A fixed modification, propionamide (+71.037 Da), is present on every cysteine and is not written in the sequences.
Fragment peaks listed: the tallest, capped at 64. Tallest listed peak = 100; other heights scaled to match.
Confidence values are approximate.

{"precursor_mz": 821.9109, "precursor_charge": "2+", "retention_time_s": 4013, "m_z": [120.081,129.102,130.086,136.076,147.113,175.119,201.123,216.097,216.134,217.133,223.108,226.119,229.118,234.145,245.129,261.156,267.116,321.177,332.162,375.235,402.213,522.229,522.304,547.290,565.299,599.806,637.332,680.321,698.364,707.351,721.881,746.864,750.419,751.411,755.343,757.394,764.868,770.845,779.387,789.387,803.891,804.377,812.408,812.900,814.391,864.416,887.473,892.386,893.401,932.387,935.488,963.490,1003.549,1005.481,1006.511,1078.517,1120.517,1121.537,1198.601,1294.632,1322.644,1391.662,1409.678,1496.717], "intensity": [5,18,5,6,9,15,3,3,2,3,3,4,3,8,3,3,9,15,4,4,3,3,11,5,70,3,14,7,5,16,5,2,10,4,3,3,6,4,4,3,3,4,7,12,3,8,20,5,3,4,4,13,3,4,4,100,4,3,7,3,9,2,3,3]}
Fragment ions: 147.113 [y1], 234.145 [y2], 321.177 [y3], 565.299 [y5], 680.321 [y6], 779.387 [y7], 522.229 [b4], 864.416 [b7], 963.490 [b8], 1078.517 [b9], 1322.644 [b11], 1409.678 [b12], 1496.717 [b13], 129.102 [y1-H2O], 130.086 [y1-NH3], 216.134 [y2-H2O], 547.290 [y5-H2O], 1391.662 [b12-H2O], 223.108 [a2], 812.900 [p-H2O(2+)], 217.133 [int PF-CO], 245.129 [int PF], 332.162 [int PFS], 120.081 [Imm-F], 136.076 [Imm-Y]
Top hit: SYRDQTIVDPFSSK
ID confidence: 0.99
Other candidates: none found
Calculated mass: 1641.7999 Da | Precursor mass error: +4.5 ppm | Intensity explained: 60% | Protein: Structural maintenance of chromosomes protein 3 (SMC3, Q9UQE7)

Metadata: The sample is from Homo sapiens. For digestion, trypsin was used. Fragmentation by HCD; spectra measured on Q Exactive HF.